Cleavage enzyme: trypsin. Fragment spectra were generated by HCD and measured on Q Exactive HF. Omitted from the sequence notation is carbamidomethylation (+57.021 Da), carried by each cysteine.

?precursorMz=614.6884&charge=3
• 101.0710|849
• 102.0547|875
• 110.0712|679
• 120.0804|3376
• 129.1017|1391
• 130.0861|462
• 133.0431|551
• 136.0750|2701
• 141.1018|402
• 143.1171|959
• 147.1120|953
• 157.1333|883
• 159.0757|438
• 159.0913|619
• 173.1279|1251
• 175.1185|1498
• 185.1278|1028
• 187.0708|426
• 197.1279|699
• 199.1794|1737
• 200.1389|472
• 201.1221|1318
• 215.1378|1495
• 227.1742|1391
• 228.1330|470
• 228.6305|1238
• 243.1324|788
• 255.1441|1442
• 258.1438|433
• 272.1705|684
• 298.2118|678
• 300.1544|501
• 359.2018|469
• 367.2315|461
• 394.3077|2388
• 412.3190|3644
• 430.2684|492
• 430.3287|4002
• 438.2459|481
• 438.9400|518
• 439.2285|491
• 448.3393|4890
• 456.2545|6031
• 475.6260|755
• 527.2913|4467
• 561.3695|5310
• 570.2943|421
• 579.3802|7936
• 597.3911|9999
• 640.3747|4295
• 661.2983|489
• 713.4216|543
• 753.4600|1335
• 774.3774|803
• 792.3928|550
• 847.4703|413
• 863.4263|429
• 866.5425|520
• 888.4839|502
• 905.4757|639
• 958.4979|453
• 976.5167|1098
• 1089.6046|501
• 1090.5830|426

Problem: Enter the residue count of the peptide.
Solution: Its length is 16 residues.

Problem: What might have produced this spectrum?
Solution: ELYCLLLALLLAPSPR
P(correct): 0.99

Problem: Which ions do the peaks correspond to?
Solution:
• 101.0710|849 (unknown)
• 102.0547|875 (a1)
• 110.0712|679 (unknown)
• 120.0804|3376 (unknown)
• 129.1017|1391 (unknown)
• 130.0861|462 (unknown)
• 133.0431|551 (imm C(cam))
• 136.0750|2701 (imm Y)
• 141.1018|402 (unknown)
• 143.1171|959 (unknown)
• 147.1120|953 (unknown)
• 157.1333|883 (unknown)
• 159.0757|438 (unknown)
• 159.0913|619 (unknown)
• 173.1279|1251 (unknown)
• 175.1185|1498 (y1)
• 185.1278|1028 (unknown)
• 187.0708|426 (unknown)
• 197.1279|699 (unknown)
• 199.1794|1737 (unknown)
• 200.1389|472 (unknown)
• 201.1221|1318 (unknown)
• 215.1378|1495 (a2)
• 227.1742|1391 (unknown)
• 228.1330|470 (unknown)
• 228.6305|1238 (y4^2+)
• 243.1324|788 (b2)
• 255.1441|1442 (y2-NH3)
• 258.1438|433 (unknown)
• 272.1705|684 (y2)
• 298.2118|678 (int LLA)
• 300.1544|501 (unknown)
• 359.2018|469 (y3)
• 367.2315|461 (unknown)
• 394.3077|2388 (unknown)
• 412.3190|3644 (unknown)
• 430.2684|492 (unknown)
• 430.3287|4002 (unknown)
• 438.2459|481 (y4-H2O)
• 438.9400|518 (unknown)
• 439.2285|491 (y4-NH3)
• 448.3393|4890 (unknown)
• 456.2545|6031 (y4)
• 475.6260|755 (unknown)
• 527.2913|4467 (y5)
• 561.3695|5310 (unknown)
• 570.2943|421 (unknown)
• 579.3802|7936 (unknown)
• 597.3911|9999 (unknown)
• 640.3747|4295 (y6)
• 661.2983|489 (b5-H2O)
• 713.4216|543 (unknown)
• 753.4600|1335 (y7)
• 774.3774|803 (b6-H2O)
• 792.3928|550 (b6)
• 847.4703|413 (unknown)
• 863.4263|429 (unknown)
• 866.5425|520 (y8)
• 888.4839|502 (unknown)
• 905.4757|639 (b7)
• 958.4979|453 (b8-H2O)
• 976.5167|1098 (b8)
• 1089.6046|501 (b9)
• 1090.5830|426 (unknown)

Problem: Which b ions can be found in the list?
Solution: b2, b6, b7, b8 and b9.

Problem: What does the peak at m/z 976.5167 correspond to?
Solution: At m/z 976.5167 the ion is b8, which denotes the first 8 residues (ELYCLLLA), charge 1+.